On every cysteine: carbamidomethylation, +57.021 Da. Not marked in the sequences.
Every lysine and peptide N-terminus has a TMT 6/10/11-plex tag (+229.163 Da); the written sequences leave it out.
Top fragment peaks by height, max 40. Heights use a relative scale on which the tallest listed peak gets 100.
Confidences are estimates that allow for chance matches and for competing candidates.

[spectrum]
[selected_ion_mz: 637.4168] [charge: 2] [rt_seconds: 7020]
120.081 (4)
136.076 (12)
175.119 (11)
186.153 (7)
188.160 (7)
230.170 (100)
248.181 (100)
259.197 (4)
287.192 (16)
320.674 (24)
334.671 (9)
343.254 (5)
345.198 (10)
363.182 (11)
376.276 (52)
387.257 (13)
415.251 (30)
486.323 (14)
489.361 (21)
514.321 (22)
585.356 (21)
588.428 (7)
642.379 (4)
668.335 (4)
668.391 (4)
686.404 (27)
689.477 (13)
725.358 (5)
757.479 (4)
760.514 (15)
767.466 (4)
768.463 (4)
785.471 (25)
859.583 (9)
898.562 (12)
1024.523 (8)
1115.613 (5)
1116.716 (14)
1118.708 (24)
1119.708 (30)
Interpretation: GQVATVIK (confidence 0.99)
Modifications: only the fixed ones; Elemental formula: C52[13C]8H106N12[15N]2O15; Precursor mass error: +1.5 ppm; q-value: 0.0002; Neutral mass: 1272.819 Da; Residues the ladder does not order: none
Annotation: [(230.170, "cleaved tag"), (259.197, "a1"), (287.192, "b1"), (376.276, "y1"), (387.257, "a2"), (415.251, "b2"), (486.323, "a3"), (489.361, "y2"), (514.321, "b3"), (585.356, "b4"), (588.428, "y3"), (668.391, "b5-18"), (686.404, "b5"), (689.477, "y4"), (757.479, "a6"), (760.514, "y5"), (767.466, "b6-18"), (785.471, "b6"), (859.583, "y6"), (898.562, "b7")]

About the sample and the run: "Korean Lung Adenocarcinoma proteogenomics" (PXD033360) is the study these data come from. In terms of species, the sample is from Homo sapiens. Sample details: material: lung tissue; clinical group: never-smoker lung adenocarcinoma without EGFR or ALK alteration; extract: tryptic peptides, high-pH reversed-phase fraction, global proteome; fraction: 10. The peptides result from digestion with trypsin. Spectra from Q Exactive, fragmentation method HCD.